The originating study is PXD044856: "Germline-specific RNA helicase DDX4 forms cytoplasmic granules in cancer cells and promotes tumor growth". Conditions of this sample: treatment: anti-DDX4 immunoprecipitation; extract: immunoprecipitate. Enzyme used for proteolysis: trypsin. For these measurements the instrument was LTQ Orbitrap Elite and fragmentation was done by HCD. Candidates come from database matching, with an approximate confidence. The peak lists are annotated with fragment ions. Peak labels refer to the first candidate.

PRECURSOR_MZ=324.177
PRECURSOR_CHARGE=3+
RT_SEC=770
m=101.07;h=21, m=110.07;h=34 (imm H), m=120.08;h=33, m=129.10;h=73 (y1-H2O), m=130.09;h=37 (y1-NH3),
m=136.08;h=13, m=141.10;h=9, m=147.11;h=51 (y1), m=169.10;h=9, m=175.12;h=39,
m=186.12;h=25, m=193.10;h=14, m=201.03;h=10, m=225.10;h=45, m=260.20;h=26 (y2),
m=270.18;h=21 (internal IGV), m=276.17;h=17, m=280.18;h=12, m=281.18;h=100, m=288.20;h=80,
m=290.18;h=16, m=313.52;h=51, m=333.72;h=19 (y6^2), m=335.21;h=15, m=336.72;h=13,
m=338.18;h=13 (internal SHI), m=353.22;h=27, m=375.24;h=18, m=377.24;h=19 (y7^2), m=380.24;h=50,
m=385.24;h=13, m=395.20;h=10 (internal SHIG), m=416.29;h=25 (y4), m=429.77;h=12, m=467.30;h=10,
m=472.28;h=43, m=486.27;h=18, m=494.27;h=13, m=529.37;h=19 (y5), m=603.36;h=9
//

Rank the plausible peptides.
* GC[+57.0215]SHIGVLK: 0.99

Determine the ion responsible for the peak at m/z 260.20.
Ion: y2. m/z: 260.20. Corresponds to the last 2 residues (LK), charge 1+.

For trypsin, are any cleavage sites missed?
There are none.

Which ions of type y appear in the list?
y1, y2, y4, y5, y6 and y7.

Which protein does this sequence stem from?
Patatin-like phospholipase domain-containing protein 6 (PNPLA6, Q8IY17), residues 990 to 998.